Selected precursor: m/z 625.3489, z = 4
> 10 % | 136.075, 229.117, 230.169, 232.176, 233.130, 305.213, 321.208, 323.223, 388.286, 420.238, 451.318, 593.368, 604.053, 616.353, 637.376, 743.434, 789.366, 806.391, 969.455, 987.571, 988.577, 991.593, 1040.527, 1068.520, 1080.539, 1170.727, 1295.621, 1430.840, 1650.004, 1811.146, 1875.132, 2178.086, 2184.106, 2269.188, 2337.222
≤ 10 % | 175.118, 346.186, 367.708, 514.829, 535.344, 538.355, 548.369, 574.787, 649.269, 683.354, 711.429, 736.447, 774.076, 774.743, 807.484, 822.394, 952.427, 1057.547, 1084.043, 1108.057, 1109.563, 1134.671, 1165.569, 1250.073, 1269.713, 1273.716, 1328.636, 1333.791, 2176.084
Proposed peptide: [+304.2071]-DRDDYVPYTGEK[+304.2071]K[+304.2071] [99%]
Error: +1.2 ppm
Matched intensity: 40%
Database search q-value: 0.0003
Organism: Mus musculus
Neutral mass: 2497.366 Da
Labelled peaks:
imm Y	136.08
cleaved tag	305.21
b3++	346.19
b1	420.24
y1	451.32
y4++	535.34
b12+++	683.35
b4-NH3	789.37
b4	806.39
b5-NH3	952.43
b5	969.46
a6	1040.53
b6	1068.52
b7	1165.57
y5	1170.73
b8	1328.64
y6	1333.79
y7	1430.84

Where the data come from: The sample was sourced from Mus musculus. Proteomic atlas of aging across eight mouse tissues (aorta, brain, heart, kidney, liver, lung, gastrocnemius muscle, abdominal skin) from male mice aged 6, 15, 24 and 30 months, with 4 biological replicates per age. Whole-tissue lysates and, for five tissues, a low-soluble protein-enriched fraction were analysed with TMT16plex labelling, so each multiplexed run combines all ages. Recorded for this sample: strain: C57BL/6J; genotype: wild type; mixed in run: ages 6, 15, 24 and 30 months. The digestion used trypsin. Mass spectrometer: Orbitrap Fusion Lumos.